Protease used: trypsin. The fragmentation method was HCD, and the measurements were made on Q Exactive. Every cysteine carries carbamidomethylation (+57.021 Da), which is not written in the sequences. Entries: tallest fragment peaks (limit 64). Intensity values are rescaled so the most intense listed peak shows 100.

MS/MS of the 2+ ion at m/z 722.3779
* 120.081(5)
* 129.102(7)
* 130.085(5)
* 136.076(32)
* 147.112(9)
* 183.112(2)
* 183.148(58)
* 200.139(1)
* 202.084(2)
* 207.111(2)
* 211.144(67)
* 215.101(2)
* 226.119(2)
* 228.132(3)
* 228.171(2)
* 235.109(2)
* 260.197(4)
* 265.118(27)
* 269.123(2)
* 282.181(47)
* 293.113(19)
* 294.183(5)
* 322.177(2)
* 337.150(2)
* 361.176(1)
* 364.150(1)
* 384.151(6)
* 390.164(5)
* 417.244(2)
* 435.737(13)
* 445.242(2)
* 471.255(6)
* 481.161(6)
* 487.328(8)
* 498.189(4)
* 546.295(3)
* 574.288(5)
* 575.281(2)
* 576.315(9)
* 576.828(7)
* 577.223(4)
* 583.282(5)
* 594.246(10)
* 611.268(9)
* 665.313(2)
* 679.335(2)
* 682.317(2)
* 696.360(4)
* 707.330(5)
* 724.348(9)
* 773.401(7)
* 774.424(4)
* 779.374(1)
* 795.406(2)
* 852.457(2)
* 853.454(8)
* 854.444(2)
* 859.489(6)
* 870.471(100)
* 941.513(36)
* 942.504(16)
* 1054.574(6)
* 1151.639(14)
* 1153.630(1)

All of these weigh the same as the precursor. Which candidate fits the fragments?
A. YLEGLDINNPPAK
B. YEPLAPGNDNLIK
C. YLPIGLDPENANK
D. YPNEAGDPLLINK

YEPLAPGNDNLIK, listed as B.

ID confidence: 99%
Peak annotations:
147.112: y1 +K
260.197: y2 +I
487.328: y4 +NL
773.401: y7 +GND
870.471: y8 +P
435.737: y8^2
941.513: y9 +A
471.255: y9^2
1054.574: y10 +L
1151.639: y11 +P
576.315: y11^2
293.113: b2 +YE
390.164: b3 +P
574.288: b5 +LA
129.102: y1-H2O
130.085: y1-NH3
852.457: y8-H2O
853.454: y8-NH3
265.118: a2
546.295: a5
183.148: internal-PL-CO
200.139: internal-NL-CO
211.144: internal-PL
226.119: internal-APG
228.132: internal-NL
269.123: internal-PGN
282.181: internal-PLA
384.151: internal-PGND
136.076: imm Y